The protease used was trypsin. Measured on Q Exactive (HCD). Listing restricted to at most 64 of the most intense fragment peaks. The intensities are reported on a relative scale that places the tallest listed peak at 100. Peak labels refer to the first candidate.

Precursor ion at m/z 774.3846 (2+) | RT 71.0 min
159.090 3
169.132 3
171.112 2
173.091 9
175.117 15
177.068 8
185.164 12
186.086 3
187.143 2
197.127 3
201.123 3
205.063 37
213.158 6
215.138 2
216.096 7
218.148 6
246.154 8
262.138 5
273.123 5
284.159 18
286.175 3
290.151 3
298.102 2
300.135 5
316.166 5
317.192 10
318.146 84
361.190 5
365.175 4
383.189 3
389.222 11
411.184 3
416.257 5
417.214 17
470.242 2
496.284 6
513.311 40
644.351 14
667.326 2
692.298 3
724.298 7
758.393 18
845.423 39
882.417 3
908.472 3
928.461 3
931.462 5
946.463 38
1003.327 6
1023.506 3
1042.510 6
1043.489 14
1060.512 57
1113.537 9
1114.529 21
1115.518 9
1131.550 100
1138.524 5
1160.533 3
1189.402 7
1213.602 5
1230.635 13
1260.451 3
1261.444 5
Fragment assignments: PV-CO internal (169.132); VA internal (171.112); y1+ (175.117); a2+ (177.068); LV-CO internal (185.164); AN internal (186.086); PV internal (197.127); b2+ (205.063); LV internal (213.158); NT internal (216.096); y2+ (246.154); a3+ (290.151); b3-H2O+ (300.135); CLV internal (316.166); y3+ (317.192); b3+ (318.146); y4+ (416.257); b4+ (417.214); b5-H2O+ (470.242); y5-NH3+ (496.284); y5+ (513.311); y6+ (644.351); y7+ (758.393); y8+ (845.423); y9-H2O+ (928.461); y9+ (946.463); y10-H2O+ (1042.510); y10-NH3+ (1043.489); y10+ (1060.512); y11-H2O+ (1113.537); y11-NH3+ (1114.529); y11+ (1131.550); y12-NH3+ (1213.602)
Leading candidate: TCLVANTSNMPVAAR, probability 99%
PTMs: none | Molecular formula: C63H110N20O21S2 | Monoisotopic mass: 1546.7596 Da | Precursor mass error: -3.2 ppm | Bond coverage: 13 of 14 | Stretches of unproven order: T1-C2